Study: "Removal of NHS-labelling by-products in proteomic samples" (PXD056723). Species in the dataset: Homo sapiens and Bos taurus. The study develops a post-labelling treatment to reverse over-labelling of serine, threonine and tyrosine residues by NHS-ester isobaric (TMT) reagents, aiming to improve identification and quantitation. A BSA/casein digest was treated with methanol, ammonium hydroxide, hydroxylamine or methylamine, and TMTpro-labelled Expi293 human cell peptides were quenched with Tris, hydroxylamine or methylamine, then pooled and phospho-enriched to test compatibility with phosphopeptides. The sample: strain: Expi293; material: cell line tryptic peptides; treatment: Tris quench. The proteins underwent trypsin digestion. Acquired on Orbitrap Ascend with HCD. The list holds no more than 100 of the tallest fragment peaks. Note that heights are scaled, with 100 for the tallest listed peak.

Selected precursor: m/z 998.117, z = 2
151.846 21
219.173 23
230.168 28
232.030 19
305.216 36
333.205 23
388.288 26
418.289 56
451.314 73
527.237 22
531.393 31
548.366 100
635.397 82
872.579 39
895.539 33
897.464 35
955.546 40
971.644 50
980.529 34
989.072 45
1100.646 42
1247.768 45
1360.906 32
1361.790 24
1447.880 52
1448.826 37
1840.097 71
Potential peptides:
1) (tmtpro)-IIVELVEFISPK(tmtpro) (firm, 99%)
PTMs: a TMTpro tag on the N-terminus and a TMTpro tag on K12
Elemental formula: C83[13C]14H161N15[15N]4O24
Calculated monoisotopic mass: 1994.2313 Da
Explained intensity: 45%
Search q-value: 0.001
Peaks accounted for: 548.366 -> y2+; 635.397 -> y3+; 451.314 -> y1+; 1447.880 -> b10+; 971.644 -> b6+; 1247.768 -> b8+; 872.579 -> b5+; 305.216 -> intact tag; 531.393 -> b2+